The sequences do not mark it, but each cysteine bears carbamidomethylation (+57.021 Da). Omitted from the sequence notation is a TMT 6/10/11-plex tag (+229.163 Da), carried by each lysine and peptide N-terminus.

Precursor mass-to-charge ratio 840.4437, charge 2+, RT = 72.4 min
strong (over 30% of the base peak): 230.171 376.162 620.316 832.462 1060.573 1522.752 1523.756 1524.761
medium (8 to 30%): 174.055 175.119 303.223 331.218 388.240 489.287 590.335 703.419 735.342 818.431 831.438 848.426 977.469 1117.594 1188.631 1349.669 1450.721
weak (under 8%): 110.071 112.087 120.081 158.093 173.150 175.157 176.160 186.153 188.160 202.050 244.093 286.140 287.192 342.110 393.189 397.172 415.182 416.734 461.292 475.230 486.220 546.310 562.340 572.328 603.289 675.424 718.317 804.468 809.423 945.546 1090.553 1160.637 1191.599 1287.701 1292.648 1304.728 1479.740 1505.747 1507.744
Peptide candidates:
* TGTTIEIDGAVW[Dioxidation]R 90%
Modified residues: dioxidation on W12 | Calculated mass: 1678.8729 Da | Explained intensity: 72% | Protein: Elongation factor P (efp, Q54760) | Protein positions: 9-21 | Organism: Synechococcus elongatus
Peak annotations:
- y1, 175.119
- y2, 393.189
- y5, 620.316
- y6, 735.342
- y7, 848.426
- y8, 977.469
- y9, 1090.553
- y10, 1191.599
- y11, 1292.648
- y12, 1349.669
- b1, 331.218
- b2, 388.240
- b3, 489.287
- b4, 590.335
- b5, 703.419
- b6, 832.462
- b7, 945.546
- b8, 1060.573
- b9, 1117.594
- b10, 1188.631
- b11, 1287.701
- y1-NH3, 158.093
- y2-NH3, 376.162
- y3-NH3, 475.230
- y5-NH3, 603.289
- y6-NH3, 718.317
- b4-H2O, 572.328
- a1, 303.223
- a3, 461.292
- a4, 562.340
- a5, 675.424
- a6, 804.468
- a10, 1160.637
- parent-H2O++, 831.438
- int(DGA), 244.093
- int(IDG), 286.140
- int(EIDG), 415.182
- immonium R-NH3, 112.087
- whole tag, 230.171

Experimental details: Sample species: Synechococcus elongatus PCC 7942 = FACHB-805. Conditions of this sample: strain: PCC 7942; time: dawn; extract: soluble supernatant fraction. The enzyme used for digestion was trypsin. For these measurements the instrument was Orbitrap Fusion Lumos and fragmentation was done by HCD.